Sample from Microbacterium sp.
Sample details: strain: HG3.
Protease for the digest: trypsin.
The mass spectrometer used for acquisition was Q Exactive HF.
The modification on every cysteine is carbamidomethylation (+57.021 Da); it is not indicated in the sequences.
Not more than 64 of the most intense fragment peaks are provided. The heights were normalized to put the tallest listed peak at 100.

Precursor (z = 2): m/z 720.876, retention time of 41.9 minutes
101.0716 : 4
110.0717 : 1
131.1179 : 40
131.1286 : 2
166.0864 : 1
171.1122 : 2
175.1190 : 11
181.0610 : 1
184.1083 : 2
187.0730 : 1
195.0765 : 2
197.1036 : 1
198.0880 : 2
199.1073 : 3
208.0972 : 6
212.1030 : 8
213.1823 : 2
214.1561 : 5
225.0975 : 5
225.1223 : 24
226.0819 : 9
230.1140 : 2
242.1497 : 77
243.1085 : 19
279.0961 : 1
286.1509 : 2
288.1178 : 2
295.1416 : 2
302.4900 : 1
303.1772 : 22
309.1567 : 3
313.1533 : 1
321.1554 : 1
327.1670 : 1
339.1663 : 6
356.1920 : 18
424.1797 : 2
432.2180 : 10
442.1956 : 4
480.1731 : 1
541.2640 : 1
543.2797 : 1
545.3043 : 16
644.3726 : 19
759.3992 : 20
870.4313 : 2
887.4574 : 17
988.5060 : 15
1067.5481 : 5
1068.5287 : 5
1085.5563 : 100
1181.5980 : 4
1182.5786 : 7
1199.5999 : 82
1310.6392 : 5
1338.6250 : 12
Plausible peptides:
* IQNPTQDVLEQR [99%]
Calculated mass: 1439.7369 Da; Matched intensity: 84%; Cleavages seen: 10 of 11; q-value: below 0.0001; Neutral mass: 1439.737 Da; Order not shown by the fragments: I1-Q2
Explained peaks: 1085.5563 -> y_9+ | 1199.5999 -> y_10+ | 242.1497 -> b_2+ | 225.1223 -> b_2-NH3+ | 303.1772 -> y_2+ | 759.3992 -> y_6+ | 644.3726 -> y_5+ | 243.1085 -> int QN | 356.1920 -> b_3+ | 887.4574 -> y_7+ | 545.3043 -> y_4+ | 988.5060 -> y_8+ | 175.1190 -> y_1+ | 432.2180 -> y_3+ | 212.1030 -> int NP | 1182.5786 -> y_10-NH3+ | 339.1663 -> b_3-NH3+ | 214.1561 -> a_2+ | 1310.6392 -> y_11-NH3+ | 1068.5287 -> y_9-NH3+ | 1067.5481 -> y_9-H2O+ | 1181.5980 -> y_10-H2O+ | 442.1956 -> int PTQD | 101.0716 -> Imm-Q | 199.1073 -> int PT | 309.1567 -> int PTQ-H2O | 870.4313 -> y_7-NH3+ | 184.1083 -> int NP-CO | 230.1140 -> int TQ | 171.1122 -> int PT-CO | 286.1509 -> y_2-NH3+ | 541.2640 -> int PTQDV | 543.2797 -> y_9++ | 327.1670 -> int PTQ